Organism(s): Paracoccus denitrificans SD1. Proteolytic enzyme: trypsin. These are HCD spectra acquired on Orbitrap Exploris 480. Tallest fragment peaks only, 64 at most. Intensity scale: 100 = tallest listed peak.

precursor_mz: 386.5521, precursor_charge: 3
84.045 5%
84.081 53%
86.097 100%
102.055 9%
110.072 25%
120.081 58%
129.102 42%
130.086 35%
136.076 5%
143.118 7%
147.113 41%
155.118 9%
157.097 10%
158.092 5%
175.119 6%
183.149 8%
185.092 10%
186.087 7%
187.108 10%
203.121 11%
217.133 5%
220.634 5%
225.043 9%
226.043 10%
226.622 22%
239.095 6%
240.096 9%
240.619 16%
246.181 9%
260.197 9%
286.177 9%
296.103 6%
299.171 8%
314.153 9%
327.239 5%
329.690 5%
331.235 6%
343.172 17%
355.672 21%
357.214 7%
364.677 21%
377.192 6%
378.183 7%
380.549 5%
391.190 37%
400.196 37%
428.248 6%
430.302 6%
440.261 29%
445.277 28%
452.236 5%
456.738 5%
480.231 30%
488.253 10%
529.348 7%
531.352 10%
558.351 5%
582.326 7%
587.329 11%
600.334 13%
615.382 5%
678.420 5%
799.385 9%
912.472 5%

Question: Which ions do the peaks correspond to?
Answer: 147.113 -> y1, 246.181 -> y2, 430.302 -> y4, 531.352 -> y5, 678.420 -> y6, 343.172 -> b3, 480.231 -> b4, 240.619 -> b4(2+), 314.153 -> b5(2+), 364.677 -> b6(2+), 799.385 -> b7, 400.196 -> b7(2+), 912.472 -> b8, 456.738 -> b8(2+), 129.102 -> y1-H2O, 130.086 -> y1-NH3, 355.672 -> b6-H2O(2+), 391.190 -> b7-H2O(2+), 452.236 -> a4, 380.549 -> precursor-H2O(3+), 286.177 -> int. TAL, 84.045 -> imm. E-H2O, 84.081 -> imm. K-NH3, 86.097 -> imm. L/I, 102.055 -> imm. E, 110.072 -> imm. H, 120.081 -> imm. F

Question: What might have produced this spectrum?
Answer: RGEHFTALVK (firm)

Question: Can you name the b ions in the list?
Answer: b3, b4, b5, b6, b7 and b8.

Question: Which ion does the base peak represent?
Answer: At m/z 86.097: imm. L/I, corresponding to the immonium ion of leucine or isoleucine.

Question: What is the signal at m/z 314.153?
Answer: Peak at m/z 314.153, assigned b5(2+): the first 5 residues (RGEHF), charge 2+.